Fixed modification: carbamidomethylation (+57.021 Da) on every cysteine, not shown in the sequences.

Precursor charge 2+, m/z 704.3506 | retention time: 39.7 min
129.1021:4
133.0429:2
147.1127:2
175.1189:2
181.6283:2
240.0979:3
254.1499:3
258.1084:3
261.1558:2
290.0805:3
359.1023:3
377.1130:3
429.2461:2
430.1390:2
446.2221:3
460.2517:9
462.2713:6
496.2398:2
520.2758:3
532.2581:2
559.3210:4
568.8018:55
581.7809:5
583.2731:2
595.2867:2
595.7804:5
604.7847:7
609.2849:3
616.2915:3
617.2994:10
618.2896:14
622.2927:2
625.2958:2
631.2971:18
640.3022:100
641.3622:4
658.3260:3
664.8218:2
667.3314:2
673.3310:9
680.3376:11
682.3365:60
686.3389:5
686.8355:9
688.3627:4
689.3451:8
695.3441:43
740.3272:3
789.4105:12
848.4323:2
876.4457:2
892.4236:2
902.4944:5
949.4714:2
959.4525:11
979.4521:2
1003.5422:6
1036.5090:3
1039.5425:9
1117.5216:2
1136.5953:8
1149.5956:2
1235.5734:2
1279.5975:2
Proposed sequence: SSTETLTEVPSTR
How sure: 99%
Not ruled out: none in contention
Mass error: -1.6 ppm | Explained intensity: 17% | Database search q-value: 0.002 | Neutral mass: 1406.687 Da
Peak identities:
175.1189: y(1)
258.1084: b(3)-H2O
460.2517: y(4)
559.3210: y(5)
688.3627: y(6)
695.3441: parent-H2O^2+
789.4105: y(7)
902.4944: y(8)
1003.5422: y(9)

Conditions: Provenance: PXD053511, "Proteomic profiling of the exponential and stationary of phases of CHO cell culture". Organism(s): Cricetulus griseus. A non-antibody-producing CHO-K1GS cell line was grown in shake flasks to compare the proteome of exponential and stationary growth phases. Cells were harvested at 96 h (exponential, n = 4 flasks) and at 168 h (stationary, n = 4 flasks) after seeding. Experimental condition: strain: CHO-K1GS (non-antibody producing); material: cell pellet; medium: CD FortiCHO with 4 mM L-glutamine; treatment: cycloheximide before harvest; dose: 100 µg/ml for 5 min; time: 96 h (exponential phase). Cleaved with trypsin. Spectra were recorded on Orbitrap Eclipse using HCD fragmentation.